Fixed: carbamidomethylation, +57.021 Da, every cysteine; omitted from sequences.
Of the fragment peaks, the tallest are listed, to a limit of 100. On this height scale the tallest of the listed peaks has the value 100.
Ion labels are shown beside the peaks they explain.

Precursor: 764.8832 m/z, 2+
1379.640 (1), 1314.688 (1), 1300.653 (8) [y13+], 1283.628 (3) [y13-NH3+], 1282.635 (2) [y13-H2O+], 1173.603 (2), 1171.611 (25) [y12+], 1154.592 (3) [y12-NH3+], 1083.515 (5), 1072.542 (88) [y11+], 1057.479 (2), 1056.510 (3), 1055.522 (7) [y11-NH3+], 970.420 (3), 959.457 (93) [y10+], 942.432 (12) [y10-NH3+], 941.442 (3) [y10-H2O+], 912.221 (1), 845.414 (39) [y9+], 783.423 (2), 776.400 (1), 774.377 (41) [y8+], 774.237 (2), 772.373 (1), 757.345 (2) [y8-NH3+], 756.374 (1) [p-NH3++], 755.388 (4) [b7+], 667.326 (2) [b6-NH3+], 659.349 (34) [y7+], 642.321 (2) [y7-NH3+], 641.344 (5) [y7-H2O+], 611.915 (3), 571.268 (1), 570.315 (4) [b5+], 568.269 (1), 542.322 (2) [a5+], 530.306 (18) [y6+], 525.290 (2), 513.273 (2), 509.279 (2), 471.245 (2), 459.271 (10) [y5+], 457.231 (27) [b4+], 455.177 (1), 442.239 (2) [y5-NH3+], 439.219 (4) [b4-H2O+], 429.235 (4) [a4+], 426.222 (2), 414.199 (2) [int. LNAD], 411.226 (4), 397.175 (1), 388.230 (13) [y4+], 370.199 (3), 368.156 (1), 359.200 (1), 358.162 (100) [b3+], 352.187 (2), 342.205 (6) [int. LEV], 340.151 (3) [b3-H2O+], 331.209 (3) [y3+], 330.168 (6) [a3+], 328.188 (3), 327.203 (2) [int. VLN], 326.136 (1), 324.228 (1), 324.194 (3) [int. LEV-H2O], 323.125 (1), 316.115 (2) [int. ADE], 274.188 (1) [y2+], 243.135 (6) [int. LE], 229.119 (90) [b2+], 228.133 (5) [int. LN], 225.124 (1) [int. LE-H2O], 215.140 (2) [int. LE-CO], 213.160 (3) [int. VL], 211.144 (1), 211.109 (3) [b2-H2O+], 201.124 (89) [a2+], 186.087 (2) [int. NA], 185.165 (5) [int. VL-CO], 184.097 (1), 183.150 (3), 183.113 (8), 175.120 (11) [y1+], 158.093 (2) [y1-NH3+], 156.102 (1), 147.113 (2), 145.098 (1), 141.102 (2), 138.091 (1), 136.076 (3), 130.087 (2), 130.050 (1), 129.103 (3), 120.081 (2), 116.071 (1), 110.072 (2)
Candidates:
1. DLEVLNADEAAGGVR: almost certain
Modifications: none | From protein: Thioredoxin (FUG_LOCUS257801, A0A2H3GE70) | Position in protein: 149-163 | Organism: Gibberella zeae | Residues the ladder does not order: D1-L2

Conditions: The biological source of the sample is Fusarium graminearum. The study characterises heat shock-induced stress granule-like structures in the wheat pathogen Fusarium graminearum, using purification followed by RNA-seq and proteomics. Proteins in the stress granule-enriched fraction were compared with whole-cell lysate under heat shock to find putative stress granule components, such as the mRNA export factor FgYra1. Conditions of this sample: extract: stress granule-enriched fraction. Digest: trypsin. Mass spectrometer used: Q Exactive.